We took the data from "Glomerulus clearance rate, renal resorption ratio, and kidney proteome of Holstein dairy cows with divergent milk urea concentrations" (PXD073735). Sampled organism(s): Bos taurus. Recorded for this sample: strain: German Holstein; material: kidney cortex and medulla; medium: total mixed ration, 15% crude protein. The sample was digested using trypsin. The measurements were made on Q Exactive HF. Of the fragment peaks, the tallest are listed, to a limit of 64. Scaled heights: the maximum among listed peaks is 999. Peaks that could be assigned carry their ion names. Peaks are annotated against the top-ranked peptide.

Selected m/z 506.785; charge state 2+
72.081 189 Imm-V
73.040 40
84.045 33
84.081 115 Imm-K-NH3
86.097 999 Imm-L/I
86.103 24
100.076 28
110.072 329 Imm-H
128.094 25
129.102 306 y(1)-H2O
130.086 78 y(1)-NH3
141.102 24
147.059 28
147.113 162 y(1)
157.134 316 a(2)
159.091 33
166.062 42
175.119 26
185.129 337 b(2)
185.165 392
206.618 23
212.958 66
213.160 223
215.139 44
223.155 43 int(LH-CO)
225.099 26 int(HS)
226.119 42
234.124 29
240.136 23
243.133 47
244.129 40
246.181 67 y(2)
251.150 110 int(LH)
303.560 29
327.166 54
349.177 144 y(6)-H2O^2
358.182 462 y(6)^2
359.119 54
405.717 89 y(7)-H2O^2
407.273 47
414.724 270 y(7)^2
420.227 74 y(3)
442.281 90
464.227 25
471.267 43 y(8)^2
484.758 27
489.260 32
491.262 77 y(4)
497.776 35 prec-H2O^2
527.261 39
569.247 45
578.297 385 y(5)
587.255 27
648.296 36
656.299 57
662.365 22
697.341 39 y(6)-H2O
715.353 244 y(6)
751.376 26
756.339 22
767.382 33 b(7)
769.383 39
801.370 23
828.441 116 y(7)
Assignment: ALLHSAC(pam)VK
Assignment confidence: confident
Mods: propionamide on C7 | Molecular formula: C44H77N13O12S | Monoisotopic mass: 1011.5535 Da | Intensity explained: 73% | From protein: Zeta-crystallin (CRYZ, O97764) | Organism: Bos taurus | Measured neutral mass: 1011.555 Da